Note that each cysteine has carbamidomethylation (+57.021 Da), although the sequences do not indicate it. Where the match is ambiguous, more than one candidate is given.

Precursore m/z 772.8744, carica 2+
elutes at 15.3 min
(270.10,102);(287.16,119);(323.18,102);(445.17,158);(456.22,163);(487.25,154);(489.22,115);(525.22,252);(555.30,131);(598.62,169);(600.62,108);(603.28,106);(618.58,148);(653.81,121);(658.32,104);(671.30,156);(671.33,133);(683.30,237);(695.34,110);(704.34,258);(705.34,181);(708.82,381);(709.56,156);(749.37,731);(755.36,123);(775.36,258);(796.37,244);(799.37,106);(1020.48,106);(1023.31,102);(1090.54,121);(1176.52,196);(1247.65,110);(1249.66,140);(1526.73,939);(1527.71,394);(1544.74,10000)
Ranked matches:
  HCNIGTIGHVDHGK, probability 0.90
Mods: only the fixed ones; Chemical formula: C64H101N23O20S; Calculated mass: 1543.7314 Da; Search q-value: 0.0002; Organism: Caulobacter vibrioides; Order not fixed by the main ion series: N3-I4, G5-T6, G8-H9, D11-H12, G13-K14
Matched peaks: [(270.10, "a2"), (323.18, "y3-H2O"), (456.22, "y4"), (525.22, "b4"), (555.30, "y5"), (671.30, "b12^2"), (683.30, "b6"), (695.34, "y13-H2O^2"), (704.34, "y13^2"), (749.37, "y7"), (796.37, "b7"), (1247.65, "y12"), (1544.74, "parent")]

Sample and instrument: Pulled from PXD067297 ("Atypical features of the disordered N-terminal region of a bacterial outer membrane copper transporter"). The biological source of the sample is Caulobacter vibrioides NA1000. Experimental condition: strain: NA1000; medium: PYE. Proteolysis: trypsin. Acquisition instrument: timsTOF Pro.